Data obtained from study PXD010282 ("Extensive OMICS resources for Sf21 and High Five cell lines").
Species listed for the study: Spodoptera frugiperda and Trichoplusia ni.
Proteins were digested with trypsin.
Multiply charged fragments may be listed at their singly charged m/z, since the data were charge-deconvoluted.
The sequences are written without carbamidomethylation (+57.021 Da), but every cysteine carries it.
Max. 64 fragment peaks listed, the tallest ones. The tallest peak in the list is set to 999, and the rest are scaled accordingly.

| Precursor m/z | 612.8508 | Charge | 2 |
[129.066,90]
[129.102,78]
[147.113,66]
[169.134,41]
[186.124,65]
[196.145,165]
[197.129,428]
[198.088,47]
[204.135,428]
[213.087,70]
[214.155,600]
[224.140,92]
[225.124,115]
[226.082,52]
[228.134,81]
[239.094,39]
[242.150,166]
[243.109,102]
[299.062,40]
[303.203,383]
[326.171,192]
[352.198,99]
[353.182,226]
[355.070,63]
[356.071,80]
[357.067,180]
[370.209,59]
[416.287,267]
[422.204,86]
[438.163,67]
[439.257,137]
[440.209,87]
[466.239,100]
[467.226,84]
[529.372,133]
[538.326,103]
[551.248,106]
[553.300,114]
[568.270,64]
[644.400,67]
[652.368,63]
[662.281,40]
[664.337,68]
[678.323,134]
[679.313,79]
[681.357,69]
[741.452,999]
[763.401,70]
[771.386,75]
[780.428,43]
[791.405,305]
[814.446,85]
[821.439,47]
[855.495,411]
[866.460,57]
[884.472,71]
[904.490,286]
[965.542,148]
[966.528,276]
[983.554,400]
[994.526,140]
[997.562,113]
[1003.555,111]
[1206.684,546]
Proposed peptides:
* QIQNPDIIVGK, probability 99%
Molecular formula: C54H93N15O17
Calculated mass: 1223.6874 Da
Error: -0.3 ppm
Share of listed intensity explained: 66%
Protein match: Ferric-chelate reductase 1 homolog (LOC113495714, A0A7E5VQ45)
Taxon: Trichoplusia ni
Observed mass: 1223.687 Da
Residues whose order the peaks leave open: Q1-I2
Peak identities:
129.102,y1-H2O
147.113,y1
186.124,y2-H2O
204.135,y2
213.087,int. PD
214.155,a2
224.140,b2-H2O
225.124,b2-NH3
242.150,b2
243.109,int. QN
303.203,y3
326.171,int. PDI
352.198,b3-H2O
353.182,b3-NH3
370.209,b3
416.287,y4
439.257,int. PDII
466.239,b4-H2O
467.226,b4-NH3
529.372,y5
538.326,int. PDIIV
644.400,y6
678.323,b6-H2O
741.452,y7
791.405,b7-H2O
855.495,y8
904.490,b8-H2O
965.542,y9-H2O
966.528,y9-NH3
983.554,y9
1003.555,b9-H2O